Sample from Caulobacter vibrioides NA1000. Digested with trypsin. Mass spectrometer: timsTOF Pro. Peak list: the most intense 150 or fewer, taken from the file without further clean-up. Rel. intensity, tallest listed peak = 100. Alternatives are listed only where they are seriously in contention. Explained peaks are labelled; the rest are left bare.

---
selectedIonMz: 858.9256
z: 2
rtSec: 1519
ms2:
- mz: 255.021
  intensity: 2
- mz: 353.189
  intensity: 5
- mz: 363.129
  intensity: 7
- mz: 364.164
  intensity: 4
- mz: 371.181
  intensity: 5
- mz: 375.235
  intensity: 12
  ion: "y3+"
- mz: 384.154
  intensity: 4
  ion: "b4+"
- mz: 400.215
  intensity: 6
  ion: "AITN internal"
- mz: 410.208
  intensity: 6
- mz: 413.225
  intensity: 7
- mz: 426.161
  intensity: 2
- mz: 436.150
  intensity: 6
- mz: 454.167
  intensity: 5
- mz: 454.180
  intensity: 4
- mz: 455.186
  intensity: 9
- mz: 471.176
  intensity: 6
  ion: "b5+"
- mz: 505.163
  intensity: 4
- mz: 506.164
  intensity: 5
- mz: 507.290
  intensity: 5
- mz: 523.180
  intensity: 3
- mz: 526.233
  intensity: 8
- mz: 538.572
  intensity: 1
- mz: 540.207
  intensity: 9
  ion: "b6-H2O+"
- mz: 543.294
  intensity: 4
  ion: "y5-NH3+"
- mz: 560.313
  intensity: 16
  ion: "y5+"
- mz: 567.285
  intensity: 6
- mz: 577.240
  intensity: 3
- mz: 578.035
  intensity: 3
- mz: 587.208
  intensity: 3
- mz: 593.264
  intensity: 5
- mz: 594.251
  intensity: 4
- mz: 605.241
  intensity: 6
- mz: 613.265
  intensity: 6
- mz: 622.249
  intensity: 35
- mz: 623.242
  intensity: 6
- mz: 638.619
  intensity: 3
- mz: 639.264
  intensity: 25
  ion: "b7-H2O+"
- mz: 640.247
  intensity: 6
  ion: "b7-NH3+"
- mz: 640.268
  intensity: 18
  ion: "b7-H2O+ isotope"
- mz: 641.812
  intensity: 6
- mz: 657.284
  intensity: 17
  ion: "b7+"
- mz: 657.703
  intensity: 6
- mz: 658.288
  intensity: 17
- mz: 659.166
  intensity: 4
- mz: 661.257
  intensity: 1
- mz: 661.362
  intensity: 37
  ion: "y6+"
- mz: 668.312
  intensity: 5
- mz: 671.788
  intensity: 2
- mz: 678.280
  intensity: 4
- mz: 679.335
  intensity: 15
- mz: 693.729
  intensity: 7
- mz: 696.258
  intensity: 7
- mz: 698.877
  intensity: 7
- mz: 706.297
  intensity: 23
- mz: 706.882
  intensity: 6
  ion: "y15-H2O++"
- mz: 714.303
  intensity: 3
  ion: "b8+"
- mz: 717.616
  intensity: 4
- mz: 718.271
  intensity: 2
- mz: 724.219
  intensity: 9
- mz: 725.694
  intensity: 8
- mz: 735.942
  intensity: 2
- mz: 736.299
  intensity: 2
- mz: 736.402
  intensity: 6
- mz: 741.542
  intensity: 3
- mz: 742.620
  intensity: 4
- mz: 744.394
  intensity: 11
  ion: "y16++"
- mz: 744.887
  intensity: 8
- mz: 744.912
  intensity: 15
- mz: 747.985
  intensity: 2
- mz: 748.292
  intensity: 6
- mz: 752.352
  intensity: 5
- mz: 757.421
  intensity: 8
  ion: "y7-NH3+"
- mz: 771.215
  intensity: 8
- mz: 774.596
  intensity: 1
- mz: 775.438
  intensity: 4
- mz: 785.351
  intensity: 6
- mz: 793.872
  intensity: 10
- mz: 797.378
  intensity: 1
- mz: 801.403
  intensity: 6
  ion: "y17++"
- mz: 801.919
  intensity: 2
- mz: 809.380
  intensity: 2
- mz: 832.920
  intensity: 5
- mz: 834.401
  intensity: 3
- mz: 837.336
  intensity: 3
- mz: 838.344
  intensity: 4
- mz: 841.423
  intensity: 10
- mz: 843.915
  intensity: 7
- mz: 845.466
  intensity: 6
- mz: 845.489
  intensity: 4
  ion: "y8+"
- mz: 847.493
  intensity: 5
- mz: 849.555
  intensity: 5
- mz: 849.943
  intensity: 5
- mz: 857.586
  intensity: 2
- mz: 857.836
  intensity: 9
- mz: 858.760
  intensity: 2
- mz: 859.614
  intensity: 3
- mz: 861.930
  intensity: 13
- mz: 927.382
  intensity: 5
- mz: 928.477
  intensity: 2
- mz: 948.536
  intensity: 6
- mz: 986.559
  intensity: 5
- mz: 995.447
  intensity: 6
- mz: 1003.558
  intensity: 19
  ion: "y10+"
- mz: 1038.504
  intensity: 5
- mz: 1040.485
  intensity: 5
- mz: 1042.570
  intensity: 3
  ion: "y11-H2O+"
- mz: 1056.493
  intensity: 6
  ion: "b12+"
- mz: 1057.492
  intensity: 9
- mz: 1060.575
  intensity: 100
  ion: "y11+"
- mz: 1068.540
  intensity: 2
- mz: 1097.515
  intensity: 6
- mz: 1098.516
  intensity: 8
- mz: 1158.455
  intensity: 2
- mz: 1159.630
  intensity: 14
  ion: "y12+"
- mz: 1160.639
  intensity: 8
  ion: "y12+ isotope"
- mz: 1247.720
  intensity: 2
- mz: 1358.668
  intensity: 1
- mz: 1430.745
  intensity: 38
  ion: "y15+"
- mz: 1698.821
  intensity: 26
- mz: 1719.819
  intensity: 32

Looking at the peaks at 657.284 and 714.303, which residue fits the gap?
Gap 57.019: glycine (G), residue mass 57.021.

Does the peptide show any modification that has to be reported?
Modifications to report: none.

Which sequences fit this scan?
DNGPSSVGGTAITNATVR
Confidence in the match: 0.99

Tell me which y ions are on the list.
y3, y5, y6, y8, y10, y11, y12, y15, y16 and y17.

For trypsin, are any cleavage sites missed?
Missed cleavages: none.

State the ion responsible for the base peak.
m/z 1060.575 is y11+: the last 11 residues (GGTAITNATVR), charge 1+.

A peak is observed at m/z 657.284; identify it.
m/z 657.284 is b7+: the first 7 residues (DNGPSSV), charge 1+.